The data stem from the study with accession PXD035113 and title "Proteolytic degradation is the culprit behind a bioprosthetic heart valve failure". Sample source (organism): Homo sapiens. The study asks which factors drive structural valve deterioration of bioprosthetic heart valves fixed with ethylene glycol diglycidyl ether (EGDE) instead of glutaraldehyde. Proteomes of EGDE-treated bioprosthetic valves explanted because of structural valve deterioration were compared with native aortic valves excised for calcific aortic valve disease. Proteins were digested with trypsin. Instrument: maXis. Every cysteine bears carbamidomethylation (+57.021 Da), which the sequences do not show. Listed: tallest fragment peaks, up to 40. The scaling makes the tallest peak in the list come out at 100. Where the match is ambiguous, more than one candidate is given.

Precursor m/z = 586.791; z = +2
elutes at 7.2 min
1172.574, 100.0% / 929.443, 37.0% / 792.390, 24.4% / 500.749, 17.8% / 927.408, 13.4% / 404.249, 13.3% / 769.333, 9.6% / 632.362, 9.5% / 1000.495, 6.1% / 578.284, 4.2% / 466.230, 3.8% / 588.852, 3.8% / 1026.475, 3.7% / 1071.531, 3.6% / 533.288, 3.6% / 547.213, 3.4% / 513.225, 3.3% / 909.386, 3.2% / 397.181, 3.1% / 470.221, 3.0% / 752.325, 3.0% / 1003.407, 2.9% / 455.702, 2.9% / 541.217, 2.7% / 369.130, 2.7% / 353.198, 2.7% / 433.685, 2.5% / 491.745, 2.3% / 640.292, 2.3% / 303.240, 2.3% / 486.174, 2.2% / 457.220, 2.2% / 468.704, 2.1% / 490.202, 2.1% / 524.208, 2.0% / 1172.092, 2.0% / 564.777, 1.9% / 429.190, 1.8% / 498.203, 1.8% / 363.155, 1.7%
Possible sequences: {"TAAHCVETGVK": 0.99}
Chemical formula: C48H81N15O17S | Share of listed intensity explained: 82% | Backbone bonds with an ion: 9 of 10 | Source protein: Coagulation factor IX (F9, P00740) | Protein positions: 264-274 | Peptide ends: one end was not made by the enzyme | Residues whose order the peaks leave open: T8-G9
Ions assigned:
404.249,y4
491.745,y9-H2O 2+
500.749,y9 2+
513.225,a5
533.288,y5
541.217,b5
578.284,prec-NH3 2+
632.362,y6
640.292,b6
769.333,b7
792.390,y7
909.386,b9-H2O
927.408,b9
929.443,y8
1000.495,y9
1026.475,b10
1071.531,y10
1172.574,prec